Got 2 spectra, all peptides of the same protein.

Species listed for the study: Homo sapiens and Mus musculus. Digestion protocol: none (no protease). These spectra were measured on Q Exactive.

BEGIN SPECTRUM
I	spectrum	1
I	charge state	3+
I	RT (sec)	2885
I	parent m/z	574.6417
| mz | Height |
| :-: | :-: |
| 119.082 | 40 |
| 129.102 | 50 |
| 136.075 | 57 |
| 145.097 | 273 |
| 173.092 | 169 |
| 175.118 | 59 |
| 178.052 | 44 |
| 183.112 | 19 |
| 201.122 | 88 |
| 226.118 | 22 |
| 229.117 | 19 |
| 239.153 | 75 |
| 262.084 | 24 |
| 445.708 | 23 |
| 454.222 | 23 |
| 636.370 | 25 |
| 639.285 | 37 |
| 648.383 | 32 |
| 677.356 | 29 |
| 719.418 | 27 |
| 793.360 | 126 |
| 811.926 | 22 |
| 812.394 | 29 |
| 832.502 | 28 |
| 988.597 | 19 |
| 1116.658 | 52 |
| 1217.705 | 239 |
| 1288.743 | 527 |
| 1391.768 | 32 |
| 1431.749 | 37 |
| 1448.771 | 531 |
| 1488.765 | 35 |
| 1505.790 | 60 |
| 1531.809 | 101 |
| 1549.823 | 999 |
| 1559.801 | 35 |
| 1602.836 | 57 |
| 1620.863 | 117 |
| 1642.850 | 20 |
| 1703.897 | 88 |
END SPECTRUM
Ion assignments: {"175.118": "y1 +R", "648.383": "y5", "719.418": "y6 +A", "832.502": "y7 +L", "988.597": "y8 +R", "1116.658": "y9 +Q", "1217.705": "y10 +T", "1288.743": "y11 +A", "1448.771": "y12 +C[Carbamidomethyl]", "1549.823": "y13 +T", "1620.863": "y14 +A", "173.092": "b2 +TA", "445.708": "b8(2+)", "1431.749": "y12-NH3", "1531.809": "y13-H2O", "1602.836": "y14-H2O", "145.097": "a2", "262.084": "int TC[Carbamidomethyl]"}
Likeliest peptide: TATC[Carbamidomethyl]ATQRLANFLVR [very strong]

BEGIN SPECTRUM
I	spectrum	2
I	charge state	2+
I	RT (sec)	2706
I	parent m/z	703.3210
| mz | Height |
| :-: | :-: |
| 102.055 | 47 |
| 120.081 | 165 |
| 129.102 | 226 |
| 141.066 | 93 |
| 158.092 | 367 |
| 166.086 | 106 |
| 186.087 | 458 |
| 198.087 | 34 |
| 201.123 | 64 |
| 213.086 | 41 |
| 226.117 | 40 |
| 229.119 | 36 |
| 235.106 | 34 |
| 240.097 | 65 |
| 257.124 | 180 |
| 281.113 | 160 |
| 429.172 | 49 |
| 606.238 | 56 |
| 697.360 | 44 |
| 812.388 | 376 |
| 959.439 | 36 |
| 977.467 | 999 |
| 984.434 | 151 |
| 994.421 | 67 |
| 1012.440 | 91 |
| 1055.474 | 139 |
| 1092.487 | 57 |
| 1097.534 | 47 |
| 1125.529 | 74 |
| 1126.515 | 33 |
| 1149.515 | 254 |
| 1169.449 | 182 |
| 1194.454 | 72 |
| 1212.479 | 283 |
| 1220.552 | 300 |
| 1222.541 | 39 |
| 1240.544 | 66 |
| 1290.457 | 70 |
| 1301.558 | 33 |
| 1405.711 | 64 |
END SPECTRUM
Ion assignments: {"166.086": "y1 +F", "281.113": "y2 +D", "977.467": "y8", "1092.487": "y9 +D", "1149.515": "y10 +G", "1220.552": "y11 +A", "186.087": "b2 +NA", "257.124": "b3 +A", "429.172": "b5 +GD", "1012.440": "b10", "1125.529": "b11 +L", "1240.544": "b12 +D", "240.097": "b3-NH3", "1222.541": "b12-H2O", "158.092": "a2", "1097.534": "a11", "201.123": "int SL", "213.086": "int DP", "229.119": "int LD", "697.360": "int PNRESL", "102.055": "immonium E", "120.081": "immonium F"}
Likeliest peptide: NAAGDPNRESLDF [very strong]

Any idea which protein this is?
Islet amyloid polypeptide (Iapp, P12968, Mus musculus).

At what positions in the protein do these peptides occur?
TATCATQRLANFLVR (41-55), NAAGDPNRESLDF (78-90).

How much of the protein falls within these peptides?
They cover 28 of 93 residues (30%).